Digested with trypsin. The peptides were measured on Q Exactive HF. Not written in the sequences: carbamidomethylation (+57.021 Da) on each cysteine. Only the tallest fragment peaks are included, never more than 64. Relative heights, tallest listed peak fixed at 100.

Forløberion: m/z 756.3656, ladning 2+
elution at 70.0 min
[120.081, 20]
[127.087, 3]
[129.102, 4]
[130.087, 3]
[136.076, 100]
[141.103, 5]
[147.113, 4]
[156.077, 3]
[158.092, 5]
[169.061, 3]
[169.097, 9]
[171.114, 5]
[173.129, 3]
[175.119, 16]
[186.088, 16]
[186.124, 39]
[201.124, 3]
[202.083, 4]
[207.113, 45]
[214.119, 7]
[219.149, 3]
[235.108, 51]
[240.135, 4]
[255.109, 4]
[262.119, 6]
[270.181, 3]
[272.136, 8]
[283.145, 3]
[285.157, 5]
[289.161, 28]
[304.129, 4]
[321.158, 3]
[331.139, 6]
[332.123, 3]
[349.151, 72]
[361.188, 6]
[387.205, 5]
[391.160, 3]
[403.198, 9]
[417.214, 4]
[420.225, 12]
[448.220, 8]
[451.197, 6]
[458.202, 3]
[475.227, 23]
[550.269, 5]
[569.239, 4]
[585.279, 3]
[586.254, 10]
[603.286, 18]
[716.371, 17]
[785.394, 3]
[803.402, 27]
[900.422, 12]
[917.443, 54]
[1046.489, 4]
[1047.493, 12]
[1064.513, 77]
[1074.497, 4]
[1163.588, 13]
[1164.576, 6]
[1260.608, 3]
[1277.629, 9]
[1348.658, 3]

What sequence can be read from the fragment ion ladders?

The 2+ precursor ion, m/z 756.3656, has neutral mass 1510.717 Da.

y ladder, starting at 19.018 for water plus a proton, read from the C-terminus:
y1 175.119: +156.101 = R
y2 289.161: +114.042 = N
y 475.227: +186.066 = maybe W, or A + D, or E + G; order not shown
y 603.286: +128.059 = Q
y 716.371: +113.085 = L/I
y 803.402: +87.031 = S
y 917.443: +114.041 = N
y 1064.513: +147.070 = F
y 1163.588: +99.075 = V
y 1277.629: +114.041 = N
y 1348.658: +71.029 = A
Subtract the last y ion from the whole peptide (MH+): 163.07 = Y

b ladder as read from the N-terminus, with a proton (1.007) as the base:
b2 235.108: +234.101 = maybe A + Y, or F + S, or H + P; order not shown
b3 349.151: +114.043 = N
b4 448.220: +99.069 = V

Partial sequence: YANVFNSLQ[186.066]NR. L stands for leucine or isoleucine, which have the same mass.

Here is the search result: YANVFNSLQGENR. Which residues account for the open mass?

Gap 186.066 -> GE (186.064)
Total: 1510.716 Da calculated, 1510.717 Da from the precursor.

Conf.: 0.99
Marked peaks:
| m/z | ion |
|---|---|
| 136.08 | imm(Y) |
| 1064.51 | y9 |
| 349.15 | b3 |
| 917.44 | y8 |
| 235.11 | b2 |
| 207.11 | a2 |
| 186.12 | NV-CO internal |
| 289.16 | y2 |
| 803.40 | y7 |
| 475.23 | y4 |
| 120.08 | imm(F) |
| 603.29 | y5 |
| 716.37 | y6 |
| 175.12 | y1 |
| 186.09 | AN internal |
| 1163.59 | y10 |
| 420.23 | a4 |
| 900.42 | y8-NH3 |
| 1047.49 | y9-NH3 |
| 586.25 | y5-NH3 |
| 1277.63 | y11 |
| 272.14 | y2-NH3 |
| 448.22 | b4 |
| 214.12 | NV internal |
| 361.19 | NVF internal |
| 262.12 | FN internal |
| 331.14 | b3-H2O |
| 285.16 | ANV internal |
| 158.09 | y1-NH3 |
| 202.08 | NS internal |
| 201.12 | SL internal |
| 458.20 | y4-NH3 |
| 585.28 | y5-H2O |
| 1348.66 | y12 |
| 173.13 | SL-CO internal |
| 1260.61 | y11-NH3 |
| 332.12 | b3-NH3 |
| 785.39 | y7-H2O |
| 321.16 | a3 |